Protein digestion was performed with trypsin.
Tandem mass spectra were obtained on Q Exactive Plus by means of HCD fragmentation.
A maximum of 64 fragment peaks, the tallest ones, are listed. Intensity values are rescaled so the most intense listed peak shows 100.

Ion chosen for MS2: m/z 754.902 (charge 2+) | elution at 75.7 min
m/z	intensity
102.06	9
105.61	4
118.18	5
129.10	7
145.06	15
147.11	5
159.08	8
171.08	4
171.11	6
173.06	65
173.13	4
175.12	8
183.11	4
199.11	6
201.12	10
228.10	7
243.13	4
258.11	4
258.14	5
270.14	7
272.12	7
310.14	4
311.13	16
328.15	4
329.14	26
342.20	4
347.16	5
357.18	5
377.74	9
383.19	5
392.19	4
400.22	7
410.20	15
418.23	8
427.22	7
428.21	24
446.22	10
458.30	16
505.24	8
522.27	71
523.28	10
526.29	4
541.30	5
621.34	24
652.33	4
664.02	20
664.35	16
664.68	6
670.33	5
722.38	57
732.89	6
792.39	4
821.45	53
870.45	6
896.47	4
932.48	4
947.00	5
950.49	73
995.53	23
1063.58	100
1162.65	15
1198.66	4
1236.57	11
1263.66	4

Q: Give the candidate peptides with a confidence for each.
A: ASSTVLEVTVPYSR
Chance of being right: 99%
Other candidates: nothing close

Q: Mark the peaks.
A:
1063.58 y9
950.49 y8
522.27 y4
722.38 y6
821.45 y7
329.14 b4-H2O
428.21 b5-H2O
621.34 y5
1162.65 y10
201.12 internal-TV
446.22 b5
102.06 immonium E
159.08 b2
418.23 a5
175.12 y1
505.24 y4-NH3
228.10 b3-H2O
870.45 b9-H2O
347.16 b4
670.33 b7-H2O
541.30 b6-H2O
173.13 internal-TV-CO
243.13 internal-LE
183.11 internal-TV-H2O
932.48 y8-H2O
342.20 internal-VLE